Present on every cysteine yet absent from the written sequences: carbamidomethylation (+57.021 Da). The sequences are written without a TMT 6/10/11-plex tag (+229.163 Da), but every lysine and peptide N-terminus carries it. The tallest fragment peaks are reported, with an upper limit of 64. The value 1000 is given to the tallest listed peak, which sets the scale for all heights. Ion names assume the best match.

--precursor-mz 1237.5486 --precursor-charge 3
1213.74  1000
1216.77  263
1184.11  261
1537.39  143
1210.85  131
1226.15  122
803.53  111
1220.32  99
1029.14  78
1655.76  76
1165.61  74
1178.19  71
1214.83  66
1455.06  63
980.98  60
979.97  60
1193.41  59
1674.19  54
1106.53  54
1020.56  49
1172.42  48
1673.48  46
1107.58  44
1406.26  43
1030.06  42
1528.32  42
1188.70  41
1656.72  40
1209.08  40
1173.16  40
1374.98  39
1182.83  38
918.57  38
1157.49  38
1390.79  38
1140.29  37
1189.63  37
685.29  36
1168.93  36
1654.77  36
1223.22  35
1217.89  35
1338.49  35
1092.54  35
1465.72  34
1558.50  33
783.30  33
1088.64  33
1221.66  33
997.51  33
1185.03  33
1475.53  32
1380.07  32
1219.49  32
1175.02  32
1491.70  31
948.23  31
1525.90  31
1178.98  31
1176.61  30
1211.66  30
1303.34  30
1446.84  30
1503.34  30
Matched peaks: none made
Putative IDs: no reliable match
Observed mass: 3709.624 Da

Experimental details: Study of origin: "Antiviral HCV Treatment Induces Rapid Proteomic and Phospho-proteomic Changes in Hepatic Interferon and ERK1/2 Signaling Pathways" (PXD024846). Taxon: Homo sapiens. Tandem mass spectra were obtained on Orbitrap Fusion. MS2 resolution: low (0.5 m/z tolerance).